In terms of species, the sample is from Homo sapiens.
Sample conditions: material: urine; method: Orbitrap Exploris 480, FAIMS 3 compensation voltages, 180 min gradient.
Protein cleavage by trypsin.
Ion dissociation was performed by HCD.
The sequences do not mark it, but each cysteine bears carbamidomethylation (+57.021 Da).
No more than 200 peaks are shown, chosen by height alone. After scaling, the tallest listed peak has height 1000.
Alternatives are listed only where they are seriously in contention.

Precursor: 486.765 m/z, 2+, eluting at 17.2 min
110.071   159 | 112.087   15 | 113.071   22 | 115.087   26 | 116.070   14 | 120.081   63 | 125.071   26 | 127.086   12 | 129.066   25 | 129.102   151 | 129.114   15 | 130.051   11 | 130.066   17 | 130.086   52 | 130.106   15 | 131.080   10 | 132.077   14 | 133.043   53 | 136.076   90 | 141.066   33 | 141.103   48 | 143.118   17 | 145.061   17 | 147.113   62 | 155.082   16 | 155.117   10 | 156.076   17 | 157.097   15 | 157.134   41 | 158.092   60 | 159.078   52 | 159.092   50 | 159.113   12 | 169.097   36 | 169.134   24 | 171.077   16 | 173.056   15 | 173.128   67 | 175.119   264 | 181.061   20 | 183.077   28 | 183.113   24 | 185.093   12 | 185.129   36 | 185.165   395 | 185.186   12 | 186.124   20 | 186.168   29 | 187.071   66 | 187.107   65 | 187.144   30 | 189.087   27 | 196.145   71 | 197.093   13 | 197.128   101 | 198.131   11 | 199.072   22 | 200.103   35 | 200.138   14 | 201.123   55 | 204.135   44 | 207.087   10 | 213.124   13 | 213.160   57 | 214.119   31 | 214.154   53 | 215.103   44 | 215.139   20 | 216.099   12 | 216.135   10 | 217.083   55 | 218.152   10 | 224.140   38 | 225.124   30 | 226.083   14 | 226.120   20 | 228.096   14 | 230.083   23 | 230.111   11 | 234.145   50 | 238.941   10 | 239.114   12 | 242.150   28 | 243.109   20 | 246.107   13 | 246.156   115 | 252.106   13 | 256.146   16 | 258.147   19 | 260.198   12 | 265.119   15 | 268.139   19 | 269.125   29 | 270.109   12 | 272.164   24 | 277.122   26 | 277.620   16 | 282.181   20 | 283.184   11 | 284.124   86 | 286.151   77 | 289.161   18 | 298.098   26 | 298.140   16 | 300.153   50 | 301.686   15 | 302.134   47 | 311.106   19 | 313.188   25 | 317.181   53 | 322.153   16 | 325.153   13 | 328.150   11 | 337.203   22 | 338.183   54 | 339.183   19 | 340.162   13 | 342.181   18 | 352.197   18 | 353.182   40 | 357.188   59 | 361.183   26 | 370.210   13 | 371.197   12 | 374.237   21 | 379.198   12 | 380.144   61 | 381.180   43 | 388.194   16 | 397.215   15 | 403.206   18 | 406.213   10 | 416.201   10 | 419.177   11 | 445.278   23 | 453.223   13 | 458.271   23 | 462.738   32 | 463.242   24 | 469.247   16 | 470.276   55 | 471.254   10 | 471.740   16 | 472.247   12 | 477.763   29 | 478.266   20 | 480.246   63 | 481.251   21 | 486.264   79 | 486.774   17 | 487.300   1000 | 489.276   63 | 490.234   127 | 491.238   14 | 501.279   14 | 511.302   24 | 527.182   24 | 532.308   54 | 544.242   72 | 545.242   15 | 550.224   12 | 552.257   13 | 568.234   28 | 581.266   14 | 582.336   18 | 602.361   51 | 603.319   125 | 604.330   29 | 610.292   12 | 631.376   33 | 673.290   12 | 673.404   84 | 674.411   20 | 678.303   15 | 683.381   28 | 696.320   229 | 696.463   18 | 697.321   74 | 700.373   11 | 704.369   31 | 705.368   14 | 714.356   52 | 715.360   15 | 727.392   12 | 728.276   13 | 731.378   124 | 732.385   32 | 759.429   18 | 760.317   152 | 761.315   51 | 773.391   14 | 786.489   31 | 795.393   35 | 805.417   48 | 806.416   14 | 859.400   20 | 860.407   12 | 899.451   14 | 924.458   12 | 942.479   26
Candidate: QLQISNNR, 95%
PTMs: none | Molecular formula: C39H69N15O14 | Monoisotopic mass: 971.5148 Da | Protein match: Desmoplakin (DSP, P15924) | Position in protein: 1755-1762 | Species: Homo sapiens | Observed mass: 971.515 Da | Specificity: one end was not made by the enzyme | Order not shown by the fragments: Q1-L2
Fragment ions: [(112.087, "immonium R-NH3"), (129.114, "immonium R"), (158.092, "y1-NH3"), (175.119, "y1"), (214.154, "a2"), (224.140, "b2-H2O"), (225.124, "b2-NH3"), (242.150, "b2"), (289.161, "y2"), (352.197, "b3-H2O"), (353.182, "b3-NH3"), (357.188, "y6-H2O^2"), (370.210, "b3"), (403.206, "y3"), (477.763, "precursor-H2O^2"), (478.266, "precursor-H2O^2+i"), (490.234, "y4"), (491.238, "y4+i"), (603.319, "y5"), (714.356, "y6-NH3"), (715.360, "y6-NH3+i"), (731.378, "y6"), (732.385, "y6+i")]